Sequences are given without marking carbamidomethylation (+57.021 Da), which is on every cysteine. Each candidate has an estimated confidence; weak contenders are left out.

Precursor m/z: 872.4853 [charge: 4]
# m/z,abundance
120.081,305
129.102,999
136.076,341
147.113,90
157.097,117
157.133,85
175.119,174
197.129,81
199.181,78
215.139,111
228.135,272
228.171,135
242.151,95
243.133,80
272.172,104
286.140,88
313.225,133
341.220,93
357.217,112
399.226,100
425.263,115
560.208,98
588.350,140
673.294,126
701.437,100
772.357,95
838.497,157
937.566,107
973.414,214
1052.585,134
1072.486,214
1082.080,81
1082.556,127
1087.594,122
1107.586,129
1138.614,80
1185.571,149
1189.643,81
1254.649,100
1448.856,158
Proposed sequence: VKELLAVIRPNAVALVDSFDFHDVHLGSVLGR 90%
Calculated mass: 3485.9147 Da
Mass error: -0.7 ppm
Bond coverage: 9 of 31
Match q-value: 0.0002
Peaks accounted for:
- 175.119: y1
- 588.350: y6
- 701.437: y7
- 838.497: y8
- 937.566: y9
- 1052.585: y10
- 1189.643: y11
- 228.171: b2
- 357.217: b3
- 242.151: internal-AVA
- 399.226: internal-ALVD
- 120.081: imm(F)

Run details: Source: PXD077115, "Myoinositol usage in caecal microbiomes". Organism: Gallus gallus. Culture cell pellets washed in PBS, lysed in SDS buffer, SDS-PAGE with in-gel trypsin digestion, C18 stage-tip cleanup; label-free LC-MS/MS on Orbitrap; protein-SIP analysis with Sipros4. Recorded for this sample: material: enrichment culture cell pellet from caecal digesta; treatment: 13C-labelled myo-inositol, 1 mM; dose: 1 mM; time: 8 hour incubation; medium: anaerobic minimal medium, 39 °C. Enzyme used for proteolysis: trypsin. Measured on Q Exactive HF (HCD).